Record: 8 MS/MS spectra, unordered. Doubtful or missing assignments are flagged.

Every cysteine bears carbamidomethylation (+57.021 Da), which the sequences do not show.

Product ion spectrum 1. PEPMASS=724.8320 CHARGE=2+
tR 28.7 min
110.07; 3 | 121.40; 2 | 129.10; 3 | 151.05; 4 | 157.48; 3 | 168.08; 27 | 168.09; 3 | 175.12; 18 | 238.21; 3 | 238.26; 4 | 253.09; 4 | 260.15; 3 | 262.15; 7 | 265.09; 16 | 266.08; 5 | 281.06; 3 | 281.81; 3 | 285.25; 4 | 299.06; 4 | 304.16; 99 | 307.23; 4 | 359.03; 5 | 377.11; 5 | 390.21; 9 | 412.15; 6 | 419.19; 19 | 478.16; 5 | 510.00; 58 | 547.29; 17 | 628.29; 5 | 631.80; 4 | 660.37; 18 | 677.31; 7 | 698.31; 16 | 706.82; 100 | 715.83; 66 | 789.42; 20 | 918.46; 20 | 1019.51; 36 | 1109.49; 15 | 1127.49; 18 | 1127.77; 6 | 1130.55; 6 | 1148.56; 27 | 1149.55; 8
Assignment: AN(deam)NETEEIKDER (confidence 95%)
Elemental formula: C57H93N17O27
Species: Homo sapiens
Peak labels: 175.12 = y1, 304.16 = y2, 412.15 = b4-H2O, 419.19 = y3, 547.29 = y4, 631.80 = y10^2+, 660.37 = y5, 715.83 = p-H2O^2+, 789.42 = y6, 918.46 = y7, 1019.51 = y8, 1127.49 = b10-H2O, 1130.55 = y9-H2O, 1148.56 = y9

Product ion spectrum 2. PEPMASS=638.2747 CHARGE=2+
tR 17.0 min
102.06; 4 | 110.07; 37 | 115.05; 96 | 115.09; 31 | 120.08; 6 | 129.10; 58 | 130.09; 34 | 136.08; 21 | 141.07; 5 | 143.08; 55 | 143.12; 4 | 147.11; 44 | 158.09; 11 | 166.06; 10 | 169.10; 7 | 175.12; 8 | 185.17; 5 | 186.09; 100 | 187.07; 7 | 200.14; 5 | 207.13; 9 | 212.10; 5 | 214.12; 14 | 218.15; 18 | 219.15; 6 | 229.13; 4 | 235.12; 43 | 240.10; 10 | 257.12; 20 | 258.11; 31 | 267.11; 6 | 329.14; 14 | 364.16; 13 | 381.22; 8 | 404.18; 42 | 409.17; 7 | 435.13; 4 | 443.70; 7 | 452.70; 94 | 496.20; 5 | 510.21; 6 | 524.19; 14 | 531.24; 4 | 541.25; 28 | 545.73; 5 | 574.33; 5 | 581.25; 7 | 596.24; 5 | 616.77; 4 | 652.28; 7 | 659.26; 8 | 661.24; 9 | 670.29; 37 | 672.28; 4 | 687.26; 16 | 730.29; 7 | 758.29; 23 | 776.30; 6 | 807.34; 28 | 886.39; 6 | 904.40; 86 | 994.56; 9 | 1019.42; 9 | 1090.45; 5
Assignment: (carb)-AAADPHECYAK (confidence 99%)
Elemental formula: C53H78N16O19S
Species: Homo sapiens
Peak labels: 102.06 = E immonium, 110.07 = H immonium, 115.05 = b1, 115.09 = int. AA-CO, 129.10 = y1-H2O, 130.09 = y1-NH3, 136.08 = Y immonium, 143.08 = int. AA, 147.11 = y1, 158.09 = a2, 186.09 = b2, 187.07 = int. AD, 200.14 = y2-H2O, 207.13 = int. PH-CO, 218.15 = y2, 219.15 = y2 isotope, 229.13 = a3, 235.12 = int. PH, 257.12 = b3, 258.11 = int. AAD, 267.11 = int. HE, 364.16 = int. PHE, 381.22 = y3, 404.18 = y6^2+, 443.70 = y7-H2O^2+, 452.70 = y7^2+, 510.21 = y8^2+, 524.19 = int. PHEC, 541.25 = y4, 545.73 = y9^2+, 581.25 = y10^2+, 652.28 = y5-H2O, 670.29 = y5, 687.26 = int. PHECY, 758.29 = int. PHECYA, 807.34 = y6, 886.39 = y7-H2O, 904.40 = y7, 1019.42 = y8, 1090.45 = y9

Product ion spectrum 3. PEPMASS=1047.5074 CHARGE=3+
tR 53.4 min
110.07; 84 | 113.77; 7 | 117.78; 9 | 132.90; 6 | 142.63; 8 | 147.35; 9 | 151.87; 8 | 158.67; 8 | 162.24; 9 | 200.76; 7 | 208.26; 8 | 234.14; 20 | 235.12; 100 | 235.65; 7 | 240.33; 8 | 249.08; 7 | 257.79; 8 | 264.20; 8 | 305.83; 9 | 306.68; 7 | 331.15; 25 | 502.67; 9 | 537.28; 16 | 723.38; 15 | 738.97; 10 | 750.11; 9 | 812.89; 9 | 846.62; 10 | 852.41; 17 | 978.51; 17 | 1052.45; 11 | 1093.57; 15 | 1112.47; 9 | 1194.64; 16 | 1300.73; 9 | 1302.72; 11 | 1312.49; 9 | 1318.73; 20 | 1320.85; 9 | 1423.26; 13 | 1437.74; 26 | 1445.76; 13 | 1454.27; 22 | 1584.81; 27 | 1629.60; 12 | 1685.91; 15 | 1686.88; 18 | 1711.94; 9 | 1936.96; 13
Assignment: HPNGTQETILLNHTFNETQIEWFRAGS (confidence 60%); another sequence or form (confidence 40%)
Peak labels: 110.07 = H immonium, 235.12 = b2, 331.15 = b3-H2O, 537.28 = y5, 852.41 = y7, 1437.74 = b13-H2O

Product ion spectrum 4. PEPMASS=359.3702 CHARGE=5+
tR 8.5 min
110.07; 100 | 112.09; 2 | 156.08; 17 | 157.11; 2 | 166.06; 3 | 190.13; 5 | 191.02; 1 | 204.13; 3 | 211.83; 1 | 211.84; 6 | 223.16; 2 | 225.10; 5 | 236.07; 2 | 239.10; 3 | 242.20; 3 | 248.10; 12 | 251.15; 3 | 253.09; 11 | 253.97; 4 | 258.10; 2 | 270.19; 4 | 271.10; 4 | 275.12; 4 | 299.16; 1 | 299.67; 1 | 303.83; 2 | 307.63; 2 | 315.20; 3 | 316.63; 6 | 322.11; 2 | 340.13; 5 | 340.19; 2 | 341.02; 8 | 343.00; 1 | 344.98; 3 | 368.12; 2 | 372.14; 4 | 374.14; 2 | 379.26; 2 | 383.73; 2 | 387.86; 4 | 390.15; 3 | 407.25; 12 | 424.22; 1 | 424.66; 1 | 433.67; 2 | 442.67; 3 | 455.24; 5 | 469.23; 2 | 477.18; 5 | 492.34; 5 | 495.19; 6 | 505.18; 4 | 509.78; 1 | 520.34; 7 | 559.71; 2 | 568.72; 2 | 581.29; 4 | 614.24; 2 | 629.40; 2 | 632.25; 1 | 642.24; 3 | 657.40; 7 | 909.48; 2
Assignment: RIHIHHDHDHHSDH (confidence 99%)
Elemental formula: C75H105N31O22
Species: Homo sapiens
Peak labels: 110.07 = H immonium, 112.09 = R-NH3 immonium, 156.08 = y1, 204.13 = b3^2+, 223.16 = int. IH-CO, 225.10 = int. HS, 239.10 = y4-H2O^2+, 242.20 = a2, 248.10 = y4^2+, 251.15 = int. IH, 253.09 = y2-H2O, 270.19 = b2, 271.10 = y2, 275.12 = int. HH, 303.83 = b7^3+, 307.63 = y5-H2O^2+, 316.63 = y5^2+, 340.13 = y3-H2O, 368.12 = int. DHD, 374.14 = y6^2+, 379.26 = a3, 387.86 = b9^3+, 390.15 = int. HHD, 407.25 = b3, 433.67 = y7-H2O^2+, 442.67 = y7^2+, 455.24 = b7^2+, 477.18 = y4-H2O, 492.34 = a4, 495.19 = y4, 505.18 = int. HDHD, 520.34 = b4, 559.71 = y9-H2O^2+, 568.72 = y9^2+, 581.29 = b9^2+, 614.24 = y5-H2O, 629.40 = a5, 632.25 = y5, 657.40 = b5, 909.48 = b7

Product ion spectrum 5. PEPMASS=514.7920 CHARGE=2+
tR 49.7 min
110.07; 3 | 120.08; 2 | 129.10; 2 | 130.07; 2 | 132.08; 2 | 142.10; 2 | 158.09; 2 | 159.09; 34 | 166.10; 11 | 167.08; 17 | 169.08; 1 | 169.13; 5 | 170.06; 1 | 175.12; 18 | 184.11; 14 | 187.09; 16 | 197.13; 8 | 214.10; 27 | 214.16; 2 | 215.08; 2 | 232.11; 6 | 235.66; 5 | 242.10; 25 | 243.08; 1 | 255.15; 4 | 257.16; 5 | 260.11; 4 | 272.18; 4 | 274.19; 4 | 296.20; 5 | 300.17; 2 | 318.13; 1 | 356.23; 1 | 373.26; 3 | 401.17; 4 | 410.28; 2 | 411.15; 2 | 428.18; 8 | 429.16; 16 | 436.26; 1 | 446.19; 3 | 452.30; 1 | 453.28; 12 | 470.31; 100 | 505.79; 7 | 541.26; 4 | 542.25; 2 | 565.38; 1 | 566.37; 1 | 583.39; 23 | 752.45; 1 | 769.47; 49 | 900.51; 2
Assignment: QMWLPVVR (confidence 99%)
Elemental formula: C48H77N13O10S
Peak labels: 158.09 = y1-NH3, 159.09 = W immonium, 169.13 = int. PV-CO, 175.12 = y1, 197.13 = int. PV, 232.11 = a2, 235.66 = y4^2+, 242.10 = b2-H2O, 243.08 = b2-NH3, 257.16 = y2-NH3, 260.11 = b2, 272.18 = int. WL-CO, 274.19 = y2, 296.20 = int. PVV, 300.17 = int. WL, 318.13 = int. MW, 356.23 = y3-NH3, 373.26 = y3, 428.18 = b3-H2O, 429.16 = b3-NH3, 446.19 = b3, 452.30 = y4-H2O, 453.28 = y4-NH3, 470.31 = y4, 505.79 = p-H2O^2+, 541.26 = b4-H2O, 566.37 = y5-NH3, 583.39 = y5, 752.45 = y6-NH3, 769.47 = y6, 900.51 = y7

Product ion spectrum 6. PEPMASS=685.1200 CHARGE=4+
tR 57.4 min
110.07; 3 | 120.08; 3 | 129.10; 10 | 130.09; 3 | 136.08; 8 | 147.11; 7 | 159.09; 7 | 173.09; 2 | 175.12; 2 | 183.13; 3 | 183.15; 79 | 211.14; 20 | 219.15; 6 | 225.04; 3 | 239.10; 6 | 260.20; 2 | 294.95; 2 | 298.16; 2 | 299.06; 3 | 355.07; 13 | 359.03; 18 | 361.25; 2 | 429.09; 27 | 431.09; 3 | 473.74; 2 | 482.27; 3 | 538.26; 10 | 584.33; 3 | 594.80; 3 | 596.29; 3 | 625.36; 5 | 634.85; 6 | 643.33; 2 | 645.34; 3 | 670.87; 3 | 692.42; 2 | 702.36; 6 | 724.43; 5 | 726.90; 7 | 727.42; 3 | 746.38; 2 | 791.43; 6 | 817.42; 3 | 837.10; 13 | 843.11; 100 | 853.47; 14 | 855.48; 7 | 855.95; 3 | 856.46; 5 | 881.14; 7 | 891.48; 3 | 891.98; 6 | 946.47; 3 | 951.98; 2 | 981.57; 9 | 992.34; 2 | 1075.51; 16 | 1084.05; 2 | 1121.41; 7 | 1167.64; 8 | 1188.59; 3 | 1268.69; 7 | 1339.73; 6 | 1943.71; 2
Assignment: PIPRVEYTAEEIATWKEVYTTLK (confidence 99%)
Elemental formula: C127H197N29O38
Species: Homo sapiens
Peak labels: 129.10 = y1-H2O, 130.09 = y1-NH3, 136.08 = Y immonium, 147.11 = y1, 159.09 = W immonium, 173.09 = int. TA, 183.15 = a2, 211.14 = b2, 260.20 = y2, 361.25 = y3, 482.27 = int. PRVE, 584.33 = y9^2+, 625.36 = y5, 634.85 = y10^2+, 643.33 = b11^2+, 645.34 = int. PRVEY, 692.42 = b6, 724.43 = y6, 726.90 = y12^2+, 746.38 = int. PRVEYT, 791.43 = y13^2+, 843.11 = y21^3+, 853.47 = y7, 855.48 = b7, 855.95 = y14^2+, 891.48 = y15^2+, 891.98 = y15^2+ isotope, 981.57 = y8, 1167.64 = y9, 1268.69 = y10, 1339.73 = y11

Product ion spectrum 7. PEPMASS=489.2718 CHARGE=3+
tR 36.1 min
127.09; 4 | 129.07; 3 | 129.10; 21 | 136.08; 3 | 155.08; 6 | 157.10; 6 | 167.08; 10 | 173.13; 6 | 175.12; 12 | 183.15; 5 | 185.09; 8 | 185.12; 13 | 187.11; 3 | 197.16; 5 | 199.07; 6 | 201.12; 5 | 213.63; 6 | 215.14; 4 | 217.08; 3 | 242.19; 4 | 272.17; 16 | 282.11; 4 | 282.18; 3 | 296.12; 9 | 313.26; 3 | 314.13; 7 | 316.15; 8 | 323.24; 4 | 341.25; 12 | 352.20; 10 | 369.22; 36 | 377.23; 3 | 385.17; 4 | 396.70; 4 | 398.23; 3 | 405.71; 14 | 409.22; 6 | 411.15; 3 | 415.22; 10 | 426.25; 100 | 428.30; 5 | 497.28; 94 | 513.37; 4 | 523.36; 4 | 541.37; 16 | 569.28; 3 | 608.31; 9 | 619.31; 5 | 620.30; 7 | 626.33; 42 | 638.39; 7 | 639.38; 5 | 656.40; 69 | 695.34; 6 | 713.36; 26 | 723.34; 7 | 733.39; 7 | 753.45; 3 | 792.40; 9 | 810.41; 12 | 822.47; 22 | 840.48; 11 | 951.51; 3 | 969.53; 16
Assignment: KIVSLDPSEAGPPR (confidence 99%)
Elemental formula: C64H108N18O21
Species: Homo sapiens
Peak labels: 127.09 = int. GP-CO, 129.07 = int. AG, 155.08 = int. GP, 157.10 = int. PS-CO, 167.08 = int. PS-H2O, 173.13 = int. SL-CO, 175.12 = y1, 185.09 = int. PS, 185.12 = y3^2+, 187.11 = int. VS, 199.07 = int. SE-H2O, 201.12 = int. SL, 213.63 = y4^2+, 217.08 = int. SE, 242.19 = b2, 272.17 = y2, 296.12 = int. PSE-H2O, 313.26 = a3, 314.13 = int. PSE, 316.15 = int. SLD, 323.24 = b3-H2O, 341.25 = b3, 352.20 = y3-NH3, 369.22 = y3, 377.23 = b7^2+, 385.17 = int. PSEA, 396.70 = y8-H2O^2+, 405.71 = y8^2+, 409.22 = y4-NH3, 415.22 = int. VSLD, 426.25 = y4, 497.28 = y5, 513.37 = a5, 523.36 = b5-H2O, 541.37 = b5, 608.31 = y6-H2O, 626.33 = y6, 638.39 = b6-H2O, 639.38 = b6-NH3, 656.40 = b6, 695.34 = y7-H2O, 713.36 = y7, 753.45 = b7, 792.40 = y8-H2O, 810.41 = y8, 822.47 = b8-H2O, 840.48 = b8, 951.51 = b9-H2O, 969.53 = b9

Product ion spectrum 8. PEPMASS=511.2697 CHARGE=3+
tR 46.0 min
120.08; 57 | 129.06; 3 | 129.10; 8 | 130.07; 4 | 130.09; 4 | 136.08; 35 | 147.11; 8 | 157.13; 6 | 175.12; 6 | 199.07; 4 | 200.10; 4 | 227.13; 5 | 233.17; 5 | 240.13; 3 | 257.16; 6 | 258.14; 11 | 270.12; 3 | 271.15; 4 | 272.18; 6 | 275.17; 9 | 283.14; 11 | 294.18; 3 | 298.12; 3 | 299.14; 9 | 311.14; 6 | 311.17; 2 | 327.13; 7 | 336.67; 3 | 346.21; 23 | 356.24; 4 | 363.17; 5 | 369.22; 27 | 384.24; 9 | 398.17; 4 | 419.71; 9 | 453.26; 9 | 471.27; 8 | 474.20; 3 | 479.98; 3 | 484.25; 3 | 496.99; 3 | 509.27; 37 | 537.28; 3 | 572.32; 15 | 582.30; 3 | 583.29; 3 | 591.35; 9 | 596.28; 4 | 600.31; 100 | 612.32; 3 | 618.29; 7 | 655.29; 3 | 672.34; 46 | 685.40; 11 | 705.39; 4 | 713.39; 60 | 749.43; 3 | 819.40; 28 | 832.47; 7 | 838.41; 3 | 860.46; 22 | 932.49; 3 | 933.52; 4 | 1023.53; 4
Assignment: RNISELFYYAQK (confidence 99%)
Elemental formula: C71H106N18O20
Species: Homo sapiens
Peak labels: 120.08 = F immonium, 129.10 = y1-H2O, 130.09 = y1-NH3, 136.08 = Y immonium, 147.11 = y1, 200.10 = int. AQ, 227.13 = b4-H2O^2+, 257.16 = y2-H2O, 258.14 = y2-NH3, 271.15 = b2, 275.17 = y2, 283.14 = int. FY-CO, 299.14 = int. YY-CO, 311.14 = int. FY, 327.13 = int. YY, 336.67 = y5^2+, 346.21 = y3, 356.24 = a3, 363.17 = int. YAQ, 384.24 = b3, 398.17 = int. YYA, 453.26 = b4-H2O, 471.27 = b4, 509.27 = y4, 572.32 = a5, 582.30 = b5-H2O, 600.31 = b5, 672.34 = y5, 685.40 = a6, 713.39 = b6, 819.40 = y6, 832.47 = a7, 860.46 = b7, 932.49 = y7, 1023.53 = b8

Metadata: Source species: Homo sapiens. Fragmented by HCD.